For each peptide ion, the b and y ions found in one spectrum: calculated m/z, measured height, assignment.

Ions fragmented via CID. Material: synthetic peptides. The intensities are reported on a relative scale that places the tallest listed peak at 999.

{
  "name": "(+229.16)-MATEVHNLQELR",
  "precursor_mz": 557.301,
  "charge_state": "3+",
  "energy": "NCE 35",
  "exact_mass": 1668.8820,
  "mz": [175.119,209.126,288.203,361.211,417.246,432.248,449.736,455.249,504.783,506.758,533.295,545.304,563.300,619.828,627.329,658.388,662.338,748.392,761.406,772.431,898.465,909.490],
  "y": [55,11,538,22,66,33,615,659,999,856,55,329,77,22,165,384,922,11,746,801,33,99],
  "ion": ["y1","y3²⁺","y2","b1","y3","b2","b6²⁺","y7²⁺","y8²⁺","b7²⁺","b3","y4","b8²⁺","y10²⁺","b9²⁺","y5","b4","b11²⁺","b5","y6","b6","y7"]
}

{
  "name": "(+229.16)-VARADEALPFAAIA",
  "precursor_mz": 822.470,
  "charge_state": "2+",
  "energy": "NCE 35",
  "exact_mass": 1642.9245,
  "mz": [329.239,345.213,400.276,471.764,492.282,528.306,556.377,576.832,589.334,622.835,627.414,650.367,658.354,685.885,702.419,721.404,742.441,773.456,777.946,871.484,902.498,942.521,1017.525,1055.605,1088.562,1152.657,1244.663,1299.726,1315.700,1370.763,1441.800],
  "y": [20,10,30,30,10,100,40,50,50,50,30,200,60,539,30,909,330,80,999,30,30,40,20,220,20,10,20,40,20,20,50],
  "ion": ["b1","y4","b2","b7²⁺","y5","b8²⁺","b3","b9²⁺","y6","y12²⁺","b4","b10²⁺","y13²⁺","b11²⁺","y7","b12²⁺","b5","y8","b13²⁺","b6","y9","b7","y10","b8","y11","b9","y12","b10","y13","b11","b12"]
}

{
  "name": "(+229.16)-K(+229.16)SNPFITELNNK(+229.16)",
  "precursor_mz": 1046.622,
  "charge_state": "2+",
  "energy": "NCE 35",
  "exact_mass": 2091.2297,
  "mz": [376.276,490.319,573.358,587.428,604.362,623.882,674.460,688.403,717.446,744.945,788.503,846.488,858.988,885.556,947.536,1032.624,1060.620,1145.708,1207.688,1246.756,1304.741,1375.799,1418.784,1488.883,1505.816,1602.926,1716.969],
  "y": [210,140,35,631,350,35,175,105,473,70,999,263,175,88,824,280,298,561,35,228,859,333,158,315,473,245,123],
  "ion": ["y1","y2","b6²⁺","b1","y3","b7²⁺","b2","b8²⁺","y4","b9²⁺","b3","y5","b11²⁺","b4","y6","b5","y7","b6","y8","b7","y9","b8","y10","b9","y11","b10","b11"]
}

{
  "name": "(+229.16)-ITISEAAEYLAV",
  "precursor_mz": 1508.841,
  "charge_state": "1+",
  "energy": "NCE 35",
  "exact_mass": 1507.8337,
  "mz": [444.302,557.386,644.418,773.461,844.498,915.535,1044.578,1207.641,1320.725,1391.762],
  "y": [10,60,80,240,300,320,809,999,979,839],
  "ion": ["b2","b3","b4","b5","b6","b7","b8","b9","b10","b11"]
}

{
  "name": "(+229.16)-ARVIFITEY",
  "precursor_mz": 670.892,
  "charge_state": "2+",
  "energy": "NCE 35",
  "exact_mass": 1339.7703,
  "mz": [335.234,408.768,412.171,457.308,465.310,515.834,556.377,580.355,816.529,929.613,1030.661,1159.704],
  "y": [20,70,20,30,120,200,30,999,70,190,90,50],
  "ion": ["b4²⁺","b5²⁺","y3","b2","b6²⁺","b7²⁺","b3","b8²⁺","b5","b6","b7","b8"]
}

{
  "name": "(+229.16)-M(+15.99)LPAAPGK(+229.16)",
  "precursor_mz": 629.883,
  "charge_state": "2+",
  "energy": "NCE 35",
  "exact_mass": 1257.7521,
  "mz": [376.276,377.206,433.297,441.784,490.290,530.350,587.342,601.387,658.380,672.424,729.417,769.477,882.561,883.491],
  "y": [70,240,20,20,430,619,20,120,50,40,270,999,190,50],
  "ion": ["y1","b1","y2","y7²⁺","b2","y3","b3","y4","b4","y5","b5","y6","y7","b7"]
}

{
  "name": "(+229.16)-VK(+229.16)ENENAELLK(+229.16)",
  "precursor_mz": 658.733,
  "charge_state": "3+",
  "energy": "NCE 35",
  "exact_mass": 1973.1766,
  "mz": [301.726,329.239,343.752,376.276,408.273,465.295,489.360,529.816,586.837,602.444,622.356,644.851,686.497,686.877,731.486,743.419,799.961,802.524,815.539,823.480,916.567,929.582,1045.609,1058.625,1159.652,1172.668,1243.705,1288.695,1372.747,1485.831,1598.915],
  "y": [30,70,50,400,180,140,549,519,639,519,430,10,60,999,340,569,200,210,30,130,180,20,30,30,60,10,10,10,20,20,10],
  "ion": ["y3²⁺","b1","b2²⁺","y1","b3²⁺","b4²⁺","y2","b5²⁺","b6²⁺","y3","b7²⁺","y9²⁺","b2","b8²⁺","y4","b9²⁺","b10²⁺","y5","b3","y10²⁺","y6","b4","y7","b5","y8","b6","b7","y9","b8","b9","b10"]
}

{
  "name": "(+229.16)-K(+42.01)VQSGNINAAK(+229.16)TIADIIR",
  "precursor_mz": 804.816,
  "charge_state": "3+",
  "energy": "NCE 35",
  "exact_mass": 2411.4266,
  "mz": [400.276,401.287,499.344,516.314,579.874,587.351,592.335,615.393,627.403,627.854,650.911,700.435,707.933,714.435,764.475,771.456,850.007,857.007,885.499,893.523,913.549,949.067,957.552,998.583,1007.086,1063.123,1112.626,1119.665,1158.741,1183.663,1229.778,1254.700,1300.815,1414.858],
  "y": [130,250,100,40,20,40,40,40,80,20,60,50,50,30,50,20,20,70,90,90,90,110,60,100,999,80,20,170,20,20,20,10,20,10],
  "ion": ["b1","y3","b2","y4","y8²⁺","y5","b9²⁺","y9²⁺","b3","b10²⁺","y10²⁺","y6","y11²⁺","b4","y12²⁺","b5","y14²⁺","b12²⁺","b6","y15²⁺","b13²⁺","b14²⁺","y16²⁺","b7","y17²⁺","b16²⁺","b8","b17²⁺","y8","b9","y9","b10","y10","y11"]
}

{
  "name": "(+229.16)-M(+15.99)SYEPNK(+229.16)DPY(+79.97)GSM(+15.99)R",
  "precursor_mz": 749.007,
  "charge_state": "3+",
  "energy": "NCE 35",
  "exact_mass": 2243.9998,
  "mz": [627.301,639.791,662.852,696.813,720.366,756.344,806.290,921.317,934.908,1035.951],
  "y": [10,20,40,30,999,40,380,10,20,20],
  "ion": ["b3","y8²⁺","b7²⁺","y9²⁺","b8²⁺","b4","y6","y7","y13²⁺","b13²⁺"]
}

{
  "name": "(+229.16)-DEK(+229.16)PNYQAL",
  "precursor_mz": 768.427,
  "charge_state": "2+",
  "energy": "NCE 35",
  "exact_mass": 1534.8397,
  "mz": [345.197,464.779,474.240,521.800,603.332,667.361,702.880,705.357,831.498,1042.593,1062.615,1191.657,1205.657],
  "y": [230,10,80,130,190,999,849,90,110,30,80,220,40],
  "ion": ["b1","b4²⁺","b2","b5²⁺","b6²⁺","b7²⁺","b8²⁺","y6","b3","b5","y7","y8","b6"]
}

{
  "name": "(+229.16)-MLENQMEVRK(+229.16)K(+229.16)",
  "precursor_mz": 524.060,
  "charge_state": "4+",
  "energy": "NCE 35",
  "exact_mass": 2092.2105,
  "mz": [330.239,361.211,367.270,373.253,376.276,416.934,445.321,459.620,474.295,494.855,497.634,540.648,559.377,573.321,578.343,603.337,624.897,680.849,688.926,717.380,745.948,810.469,845.439,867.011,889.635,1105.522],
  "y": [999,136,227,45,409,182,45,272,272,272,908,91,91,182,545,409,182,136,45,91,136,182,136,182,136,91],
  "ion": ["y4³⁺","b1","y2²⁺","y5³⁺","y1","y6³⁺","y3²⁺","y7³⁺","b2","y4²⁺","y8³⁺","y9³⁺","y5²⁺","b10³⁺","y10³⁺","b3","y6²⁺","b9²⁺","y7²⁺","b4","y8²⁺","y9²⁺","b5","y10²⁺","y3","b7"]
}

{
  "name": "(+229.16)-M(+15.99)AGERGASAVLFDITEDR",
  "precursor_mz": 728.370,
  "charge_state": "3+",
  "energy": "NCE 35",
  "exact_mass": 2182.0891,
  "mz": [210.098,290.146,377.206,395.708,419.188,424.218,448.243,459.737,503.253,504.753,520.236,538.771,554.288,588.306,589.806,633.320,634.307,644.848,668.841,697.352,718.382,748.347,775.895,790.408,832.437,847.429,868.434,882.961,895.416,903.953,918.466,947.483,1005.498,1008.500,1076.536,1107.568,1178.605,1265.637,1288.688,1336.674,1393.696],
  "y": [10,290,60,60,10,30,30,10,60,30,90,90,30,200,30,999,250,190,20,120,230,110,919,20,130,30,40,70,200,150,60,470,819,150,20,50,20,20,20,30,80],
  "ion": ["y3²⁺","y2","b1","b5²⁺","y3","b6²⁺","b2","b7²⁺","b8²⁺","y8²⁺","y4","b9²⁺","y9²⁺","b10²⁺","y10²⁺","y5","b4","b11²⁺","y12²⁺","y13²⁺","b12²⁺","y6","b13²⁺","b5","b14²⁺","b6","y16²⁺","b15²⁺","y7","y17²⁺","b7","b16²⁺","b8","y8","b9","y9","y10","y11","b11","y12","y13"]
}